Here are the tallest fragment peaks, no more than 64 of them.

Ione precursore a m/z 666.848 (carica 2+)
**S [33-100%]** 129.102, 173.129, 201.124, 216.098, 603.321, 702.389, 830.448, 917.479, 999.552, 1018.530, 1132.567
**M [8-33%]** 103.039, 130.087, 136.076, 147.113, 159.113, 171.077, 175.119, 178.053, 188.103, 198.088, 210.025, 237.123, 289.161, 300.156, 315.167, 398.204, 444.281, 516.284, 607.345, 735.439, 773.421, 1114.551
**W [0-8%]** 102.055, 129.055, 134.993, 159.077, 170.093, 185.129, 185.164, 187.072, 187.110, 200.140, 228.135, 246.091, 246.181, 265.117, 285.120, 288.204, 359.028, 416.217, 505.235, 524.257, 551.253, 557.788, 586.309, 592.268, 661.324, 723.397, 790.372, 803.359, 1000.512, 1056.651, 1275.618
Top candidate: SINTSGAVSNNIR [0.99]
Chemical formula: C53H93N19O21
Calculated mass: 1331.6793 Da
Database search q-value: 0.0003
Taxon: Saccharomyces cerevisiae
Labelled peaks:
175.12 y1
288.20 y2
516.28 y4
603.32 y5
702.39 y6
773.42 y7
830.45 y8
917.48 y9
1018.53 y10
1132.57 y11
201.12 b2
315.17 b3
416.22 b4
1000.51 y10-18
1114.55 y11-18
557.79 y11-18^2
398.20 b4-18
173.13 a2
188.10 int NT-28
198.09 int NT-18
200.14 int IN-28
216.10 int NT
228.14 int IN

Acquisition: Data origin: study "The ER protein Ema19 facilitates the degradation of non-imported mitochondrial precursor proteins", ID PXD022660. The study covers Chlamydomonas reinhardtii and Saccharomyces cerevisiae. Proteolysis: trypsin. Spectra from Q Exactive HF. Fragments with a clear isotope pattern were recalculated as singly charged ions.